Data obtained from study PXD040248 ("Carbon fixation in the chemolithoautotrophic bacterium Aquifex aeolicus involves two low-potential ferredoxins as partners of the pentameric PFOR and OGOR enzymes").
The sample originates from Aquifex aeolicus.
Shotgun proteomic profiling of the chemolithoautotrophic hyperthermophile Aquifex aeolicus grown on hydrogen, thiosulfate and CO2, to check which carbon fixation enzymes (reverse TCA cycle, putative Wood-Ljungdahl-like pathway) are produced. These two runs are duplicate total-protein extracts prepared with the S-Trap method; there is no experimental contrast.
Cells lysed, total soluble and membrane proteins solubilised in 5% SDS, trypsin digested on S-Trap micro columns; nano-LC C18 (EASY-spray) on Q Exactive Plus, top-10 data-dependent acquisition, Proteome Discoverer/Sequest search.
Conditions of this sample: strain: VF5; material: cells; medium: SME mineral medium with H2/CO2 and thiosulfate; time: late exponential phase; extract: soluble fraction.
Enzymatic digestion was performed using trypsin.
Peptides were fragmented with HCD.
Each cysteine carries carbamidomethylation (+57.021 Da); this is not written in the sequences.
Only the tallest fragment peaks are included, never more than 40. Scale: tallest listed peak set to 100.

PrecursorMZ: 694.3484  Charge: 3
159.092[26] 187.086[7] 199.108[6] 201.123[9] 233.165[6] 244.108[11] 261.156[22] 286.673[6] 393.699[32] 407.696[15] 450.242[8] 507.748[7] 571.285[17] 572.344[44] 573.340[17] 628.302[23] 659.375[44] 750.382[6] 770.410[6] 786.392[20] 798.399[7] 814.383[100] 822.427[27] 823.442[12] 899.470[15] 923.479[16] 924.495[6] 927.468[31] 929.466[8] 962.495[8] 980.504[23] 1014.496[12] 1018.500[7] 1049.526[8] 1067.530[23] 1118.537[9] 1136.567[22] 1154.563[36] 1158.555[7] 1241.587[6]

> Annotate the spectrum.
| m/z | ion |
|---|---|
| 261.156 | y2 +NK |
| 572.344 | y5 +PTL |
| 286.673 | y5++ |
| 659.375 | y6 +S |
| 822.427 | y7 +Y |
| 923.479 | y8 +T |
| 980.504 | y9 +G |
| 1067.530 | y10 +S |
| 1154.563 | y11 +S |
| 571.285 | b5 |
| 628.302 | b6 +G |
| 814.383 | b7 +W |
| 407.696 | b7++ |
| 927.468 | b8 +I |
| 1014.496 | b9 +S |
| 507.748 | b9++ |
| 1158.555 | b11 +SG |
| 962.495 | y9-H2O |
| 1049.526 | y10-H2O |
| 1136.567 | y11-H2O |
| 1241.587 | b12-H2O |
| 786.392 | a7 |
| 899.470 | a8 |
| 199.108 | int. PT |
| 201.123 | int. IS |
| 244.108 | int. GW |
| 159.092 | imm W |

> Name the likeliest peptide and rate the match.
{"GDREIGWISSGTYSPTLNK": "very high"}

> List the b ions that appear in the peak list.
b5, b6, b7, b8, b9 and b11.